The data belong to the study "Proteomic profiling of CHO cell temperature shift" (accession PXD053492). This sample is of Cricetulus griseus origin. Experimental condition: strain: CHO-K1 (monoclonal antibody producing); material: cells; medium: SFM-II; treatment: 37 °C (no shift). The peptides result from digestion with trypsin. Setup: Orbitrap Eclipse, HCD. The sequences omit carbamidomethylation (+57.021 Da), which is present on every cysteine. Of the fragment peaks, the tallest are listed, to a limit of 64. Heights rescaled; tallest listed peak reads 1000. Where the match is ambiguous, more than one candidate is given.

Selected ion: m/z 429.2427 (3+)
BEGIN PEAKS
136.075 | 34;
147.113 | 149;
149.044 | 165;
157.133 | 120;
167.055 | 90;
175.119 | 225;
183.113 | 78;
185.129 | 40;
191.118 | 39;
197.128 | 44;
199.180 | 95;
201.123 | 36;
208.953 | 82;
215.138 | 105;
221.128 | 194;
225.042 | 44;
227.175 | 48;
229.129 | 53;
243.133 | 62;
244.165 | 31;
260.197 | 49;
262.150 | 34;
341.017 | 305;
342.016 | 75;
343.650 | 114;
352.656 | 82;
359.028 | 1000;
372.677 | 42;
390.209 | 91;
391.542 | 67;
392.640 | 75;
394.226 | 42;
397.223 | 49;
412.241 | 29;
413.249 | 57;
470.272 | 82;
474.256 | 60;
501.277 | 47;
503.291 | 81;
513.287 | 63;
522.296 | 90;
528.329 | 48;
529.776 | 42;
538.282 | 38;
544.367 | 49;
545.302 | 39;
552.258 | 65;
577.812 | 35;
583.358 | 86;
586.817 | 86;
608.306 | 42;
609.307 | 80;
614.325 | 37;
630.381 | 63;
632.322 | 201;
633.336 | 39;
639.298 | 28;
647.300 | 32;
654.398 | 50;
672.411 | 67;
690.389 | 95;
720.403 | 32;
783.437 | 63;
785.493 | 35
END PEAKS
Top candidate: LRAEIAEIQSR [very high, 99%]
PTMs: none
Formula: C54H96N18O18
Precursor mass error: -6.8 ppm
Matched intensity: 15%
Bond coverage: 8 of 10
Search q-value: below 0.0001
From protein: RalA-binding protein 1 (Ralbp1, G3HZ30)
Position in protein: 512-522
Measured neutral mass: 1284.706 Da
Peak annotations:
175.12  y1
390.21  y3
586.82  y10++
583.36  b5
470.27  b4
503.29  y4
783.44  b7
654.40  b6
614.33  y5-H2O
577.81  y10-H2O++
262.15  y2